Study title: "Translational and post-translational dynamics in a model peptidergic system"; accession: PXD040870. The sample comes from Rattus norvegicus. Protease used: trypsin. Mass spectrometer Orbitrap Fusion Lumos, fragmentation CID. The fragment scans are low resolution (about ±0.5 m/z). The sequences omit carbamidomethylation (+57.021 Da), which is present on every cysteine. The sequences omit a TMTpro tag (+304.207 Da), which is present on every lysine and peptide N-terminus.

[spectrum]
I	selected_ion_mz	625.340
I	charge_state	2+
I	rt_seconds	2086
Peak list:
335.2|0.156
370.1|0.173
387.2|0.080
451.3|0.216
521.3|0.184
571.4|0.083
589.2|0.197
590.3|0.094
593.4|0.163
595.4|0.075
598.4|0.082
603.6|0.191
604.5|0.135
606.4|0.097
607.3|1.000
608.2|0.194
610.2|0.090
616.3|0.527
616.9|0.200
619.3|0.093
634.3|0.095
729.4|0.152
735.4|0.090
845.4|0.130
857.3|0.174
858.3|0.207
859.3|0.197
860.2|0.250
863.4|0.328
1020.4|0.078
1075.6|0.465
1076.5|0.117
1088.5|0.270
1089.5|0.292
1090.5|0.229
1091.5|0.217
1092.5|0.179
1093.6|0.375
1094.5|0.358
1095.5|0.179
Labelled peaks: y3 (387.2), y6 (729.4), y7 (858.3), b2 (521.3), b3 (634.3), b4 (735.4), b5 (863.4), b7 (1075.6), y3-NH3 (370.1), b5-H2O (845.4), a3 (606.4), b7 M+1 (1076.5)
Rank 1: SEITQPDR
Est. probability: 99%
Calculated monoisotopic mass: 1248.6635 Da
Intensity explained: 25%
Cleavages seen: 6 of 7
Neutral mass: 1248.665 Da